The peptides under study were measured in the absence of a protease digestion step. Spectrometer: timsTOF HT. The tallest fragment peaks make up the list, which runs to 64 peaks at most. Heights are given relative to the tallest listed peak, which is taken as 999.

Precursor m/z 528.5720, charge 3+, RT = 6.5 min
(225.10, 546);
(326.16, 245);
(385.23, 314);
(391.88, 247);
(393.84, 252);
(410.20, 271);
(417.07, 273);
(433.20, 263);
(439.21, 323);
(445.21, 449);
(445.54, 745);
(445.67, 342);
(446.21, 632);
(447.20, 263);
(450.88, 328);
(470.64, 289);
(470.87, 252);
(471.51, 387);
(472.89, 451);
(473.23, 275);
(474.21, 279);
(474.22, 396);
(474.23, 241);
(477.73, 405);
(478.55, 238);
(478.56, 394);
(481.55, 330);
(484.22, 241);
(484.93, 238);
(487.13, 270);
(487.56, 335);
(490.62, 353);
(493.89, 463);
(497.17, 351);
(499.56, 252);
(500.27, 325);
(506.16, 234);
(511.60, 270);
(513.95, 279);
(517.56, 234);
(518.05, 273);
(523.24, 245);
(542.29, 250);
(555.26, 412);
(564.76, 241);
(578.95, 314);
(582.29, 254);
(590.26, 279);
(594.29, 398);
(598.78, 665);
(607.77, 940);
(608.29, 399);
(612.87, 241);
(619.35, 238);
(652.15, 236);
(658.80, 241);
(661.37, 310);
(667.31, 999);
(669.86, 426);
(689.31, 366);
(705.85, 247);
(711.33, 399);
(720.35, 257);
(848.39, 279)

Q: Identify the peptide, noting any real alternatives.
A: YSHSGFGQGRHYTS
How sure: firm, 99%

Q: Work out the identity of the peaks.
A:
| m/z | ion |
|---|---|
| 474.22 | y13(3+) |
| 555.26 | y10(2+) |
| 590.26 | y11-17(2+) |
| 598.78 | y11(2+) |
| 607.77 | b11(2+) |
| 658.80 | y12-17(2+) |
| 667.31 | y12(2+) |
| 689.31 | b12(2+) |
| 720.35 | y6 |
| 848.39 | y7 |